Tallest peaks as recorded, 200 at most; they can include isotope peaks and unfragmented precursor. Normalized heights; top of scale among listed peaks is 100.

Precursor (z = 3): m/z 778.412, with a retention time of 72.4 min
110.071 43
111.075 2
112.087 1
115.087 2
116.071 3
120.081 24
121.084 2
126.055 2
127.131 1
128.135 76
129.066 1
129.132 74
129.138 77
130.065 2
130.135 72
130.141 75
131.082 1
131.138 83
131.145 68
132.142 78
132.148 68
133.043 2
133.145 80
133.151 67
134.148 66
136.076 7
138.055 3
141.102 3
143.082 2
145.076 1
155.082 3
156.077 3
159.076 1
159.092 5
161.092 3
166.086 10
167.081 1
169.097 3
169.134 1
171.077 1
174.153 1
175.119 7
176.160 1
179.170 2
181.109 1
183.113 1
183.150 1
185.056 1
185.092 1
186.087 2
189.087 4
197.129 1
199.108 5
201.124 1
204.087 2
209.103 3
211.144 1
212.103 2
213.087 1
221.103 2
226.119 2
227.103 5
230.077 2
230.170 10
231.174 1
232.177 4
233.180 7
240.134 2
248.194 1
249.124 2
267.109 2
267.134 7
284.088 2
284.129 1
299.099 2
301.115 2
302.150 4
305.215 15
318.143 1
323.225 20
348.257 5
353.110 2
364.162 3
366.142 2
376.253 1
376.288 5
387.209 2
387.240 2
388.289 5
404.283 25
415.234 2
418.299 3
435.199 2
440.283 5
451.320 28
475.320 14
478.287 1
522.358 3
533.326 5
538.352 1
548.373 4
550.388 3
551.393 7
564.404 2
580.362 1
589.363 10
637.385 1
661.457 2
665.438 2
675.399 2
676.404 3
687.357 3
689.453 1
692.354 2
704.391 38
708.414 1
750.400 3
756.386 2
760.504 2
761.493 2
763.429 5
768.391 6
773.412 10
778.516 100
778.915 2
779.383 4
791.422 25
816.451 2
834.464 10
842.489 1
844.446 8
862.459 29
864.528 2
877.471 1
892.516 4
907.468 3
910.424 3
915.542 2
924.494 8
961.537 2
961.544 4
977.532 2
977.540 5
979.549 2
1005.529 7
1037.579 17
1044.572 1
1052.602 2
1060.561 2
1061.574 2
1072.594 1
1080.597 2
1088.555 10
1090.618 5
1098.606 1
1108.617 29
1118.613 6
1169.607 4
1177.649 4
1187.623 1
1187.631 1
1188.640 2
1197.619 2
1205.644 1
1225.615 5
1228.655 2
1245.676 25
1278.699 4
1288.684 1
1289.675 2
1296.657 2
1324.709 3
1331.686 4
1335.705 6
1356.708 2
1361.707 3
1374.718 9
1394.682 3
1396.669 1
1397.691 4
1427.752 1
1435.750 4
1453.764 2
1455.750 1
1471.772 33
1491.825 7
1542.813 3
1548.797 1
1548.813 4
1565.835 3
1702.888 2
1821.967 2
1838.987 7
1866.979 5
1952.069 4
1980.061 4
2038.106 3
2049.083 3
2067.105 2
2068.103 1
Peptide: [TMTpro]-VANDSAPEHALRPGFLSTF 99%
Mods: a TMTpro tag on the N-terminus
Elemental formula: C99[13C]7H162N26[15N]2O31
Monoisotopic mass: 2332.2136 Da
Protein match: Ragulator complex protein LAMTOR3 (Lamtor3, Q5U204)
Location: 35-53
Taxon: Rattus norvegicus
Cleavage: one end was not made by the enzyme
Residues whose order the peaks leave open: P13-F15
Fragment matches:
reporter ion: 131.138
reporter ion: 133.145
reporter ion: 132.142
reporter ion: 129.138
reporter ion: 128.135
reporter ion: 130.141
reporter ion: 129.132
reporter ion: 130.135
reporter ion: 131.145
reporter ion: 132.148
reporter ion: 133.151
reporter ion: 134.148
H immonium: 110.071
b4: 704.391
y13: 1471.772
b6: 862.459
y10: 1108.617
b1: 404.283
y11: 1245.676
b5: 791.422
F immonium: 120.081
y9: 1037.579
cleaved tag: 305.215
b2: 475.320
y1: 166.086
b5-18: 773.412
b3: 589.363
b8: 1088.555
a6: 834.464
y12: 1374.718
y8: 924.494
b6-18: 844.446
y2: 267.134
a15: 1838.987
y7: 768.391
PE internal: 227.103
a1: 376.288
b9: 1225.615
b15: 1866.979
a5: 763.429
PE-28 internal: 199.108
a16: 1952.069
b12-17: 1548.813
ST internal: 189.087
PGF internal: 302.150
b16: 1980.061
b17-18: 2049.083
AP internal: 169.097
b12: 1565.835
y14: 1542.813
PEH internal: 364.162
y8-17: 907.468
HA internal: 209.103
ST-28 internal: 161.092
PG internal: 155.082
b4-17: 687.357
AP-28 internal: 141.102
y11-17: 1228.655
a9: 1197.619
y12-18: 1356.708
EH internal: 267.109
AN internal: 186.087
H immonium 13C: 111.075
b10: 1296.657
y13-18: 1453.764
PGFL internal: 415.234
APEH internal: 435.199
y2-18: 249.124
ND internal: 230.077
F immonium 13C: 121.084
b17: 2067.105
b14-17: 1702.888
a8: 1060.561
AND internal: 301.115
SA-28 internal: 131.082
LS-18 internal: 183.113
ST-18 internal: 171.077
SA internal: 159.076
HALR internal: 478.287
b17 13C: 2068.103
HA-28 internal: 181.109
R-17 immonium: 112.087
reporter ion: 127.131
LS internal: 201.124

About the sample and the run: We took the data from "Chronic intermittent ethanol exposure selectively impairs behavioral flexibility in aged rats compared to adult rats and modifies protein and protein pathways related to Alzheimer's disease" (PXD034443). organism=Rattus norvegicus. Sample details: material: hippocampus; time: aged (70 weeks old at start); tmt mix: ethanol gavage and water gavage rats; fraction: 3. Enzyme: trypsin. These spectra were measured on Q Exactive HF.